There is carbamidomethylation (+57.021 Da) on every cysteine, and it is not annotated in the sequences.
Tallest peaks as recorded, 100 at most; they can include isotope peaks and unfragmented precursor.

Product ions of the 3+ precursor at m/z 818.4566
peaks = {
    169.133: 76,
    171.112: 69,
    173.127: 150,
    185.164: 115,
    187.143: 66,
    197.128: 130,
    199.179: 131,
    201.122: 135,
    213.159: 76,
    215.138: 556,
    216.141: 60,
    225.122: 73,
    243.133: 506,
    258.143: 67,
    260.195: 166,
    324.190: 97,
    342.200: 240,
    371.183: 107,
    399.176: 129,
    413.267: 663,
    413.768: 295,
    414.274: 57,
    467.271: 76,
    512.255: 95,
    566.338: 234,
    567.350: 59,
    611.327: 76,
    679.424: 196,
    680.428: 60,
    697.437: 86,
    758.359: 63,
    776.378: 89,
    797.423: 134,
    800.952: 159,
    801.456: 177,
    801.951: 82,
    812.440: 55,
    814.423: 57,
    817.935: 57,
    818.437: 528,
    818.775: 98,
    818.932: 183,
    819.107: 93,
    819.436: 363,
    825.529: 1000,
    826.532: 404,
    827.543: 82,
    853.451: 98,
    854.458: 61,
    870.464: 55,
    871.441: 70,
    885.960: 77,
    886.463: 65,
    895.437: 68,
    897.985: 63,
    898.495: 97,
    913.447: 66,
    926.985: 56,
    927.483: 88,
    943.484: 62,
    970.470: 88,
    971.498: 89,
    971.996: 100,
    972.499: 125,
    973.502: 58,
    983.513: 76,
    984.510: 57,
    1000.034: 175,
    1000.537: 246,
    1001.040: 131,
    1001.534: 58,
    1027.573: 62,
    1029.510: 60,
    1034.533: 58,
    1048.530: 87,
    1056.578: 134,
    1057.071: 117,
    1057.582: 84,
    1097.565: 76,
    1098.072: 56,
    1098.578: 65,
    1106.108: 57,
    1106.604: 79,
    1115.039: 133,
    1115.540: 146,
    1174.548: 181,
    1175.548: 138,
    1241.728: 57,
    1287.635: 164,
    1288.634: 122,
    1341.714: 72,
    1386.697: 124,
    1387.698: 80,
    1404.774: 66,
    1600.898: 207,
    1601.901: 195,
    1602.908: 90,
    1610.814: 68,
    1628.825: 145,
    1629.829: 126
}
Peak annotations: y2 +IK (260.195), y7 (825.529), y7²⁺ (413.267), y9 +SD (1027.573), y11 +TI (1241.728), y12 +Y (1404.774), y14 +PV (1600.898), y14²⁺ (800.952), y16²⁺ +GH (897.985), y18²⁺ +GF (1000.034), y19²⁺ +I (1056.578), y20²⁺ +V (1106.108), b2 +EI (243.133), b3 +V (342.200), b8 (853.451), b15 (1628.825), b2-H2O (225.122), b3-H2O (324.190), b15-H2O (1610.814), a2 (215.138), precursor-H2O³⁺ (812.440), internal-PV-CO (169.133), internal-IG (171.112), internal-IS-CO (173.127), internal-IV-CO (185.164), internal-PV (197.128), internal-IS (201.122), internal-IV (213.159), internal-GFGH (399.176), internal-PRNV (467.271), internal-PRNVV (566.338), internal-PRNVVI (679.424), a2 M+1 (216.141), y7²⁺ M+1 (413.768), internal-PRNVVI M+1 (680.428), y14²⁺ M+1 (801.456), y14²⁺ M+2 (801.951), y7 M+1 (826.532), b8 M+1 (854.458), y18²⁺ M+1 (1000.537), y18²⁺ M+2 (1001.040), y18²⁺ M+3 (1001.534), y19²⁺ M+1 (1057.071), y19²⁺ M+2 (1057.582), y20²⁺ M+1 (1106.604), y14 M+1 (1601.901), y14 M+2 (1602.908), b15 M+1 (1629.829)
Sequence: EIVIGFGHPVYTISDPRNVVIK [99%]
Modifications: none
Error: +0.1 ppm
Matched intensity: 61%
Backbone bonds with an ion: 10 of 21
Residues whose order the peaks leave open: E1-I2, G5-F6, G7-H8, P9-V10, T12-I13, S14-D15, P16-V20, I21-K22

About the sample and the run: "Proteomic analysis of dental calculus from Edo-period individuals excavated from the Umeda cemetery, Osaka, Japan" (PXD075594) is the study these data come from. Experimental condition: organism: Homo sapiens; material: dental calculus (archaeological). The proteins had been digested by trypsin. Acquisition details: instrument Q Exactive Plus, fragmentation HCD.